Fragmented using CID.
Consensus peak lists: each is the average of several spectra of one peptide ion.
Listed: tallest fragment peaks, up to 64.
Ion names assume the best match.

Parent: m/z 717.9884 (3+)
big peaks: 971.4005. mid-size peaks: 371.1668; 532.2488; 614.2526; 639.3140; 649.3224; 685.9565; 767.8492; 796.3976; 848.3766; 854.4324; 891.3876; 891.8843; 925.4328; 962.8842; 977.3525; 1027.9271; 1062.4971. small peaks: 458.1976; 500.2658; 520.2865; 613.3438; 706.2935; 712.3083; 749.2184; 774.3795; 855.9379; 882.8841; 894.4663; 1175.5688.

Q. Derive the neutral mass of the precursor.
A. 2150.943 Da, obtained as 3 × (m/z − 1.00728).

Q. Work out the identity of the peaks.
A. 520.2865 y4, 649.3224 y5 +E, 796.3976 y6 +F, 925.4328 y7 +E, 1062.4971 y8 +H, 1175.5688 y9 +I, 767.8492 y12++ +EET, 891.3876 y14++ +SC[Carbamidomethyl], 971.4005 y15++ +C[Carbamidomethyl], 1027.9271 y16++ +I, 371.1668 b3 +PIC[Carbamidomethyl], 458.1976 b4 +S, 977.3525 b8, 614.2526 b10++ +IH, 882.8841 y14-NH3++, 962.8842 y15-NH3++, 712.3083 precursor-NH3+++, 891.8843 y14++ M+1

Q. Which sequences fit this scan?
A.
  PIC[Carbamidomethyl]SC[Carbamidomethyl]EETIHEFEMLTR 99%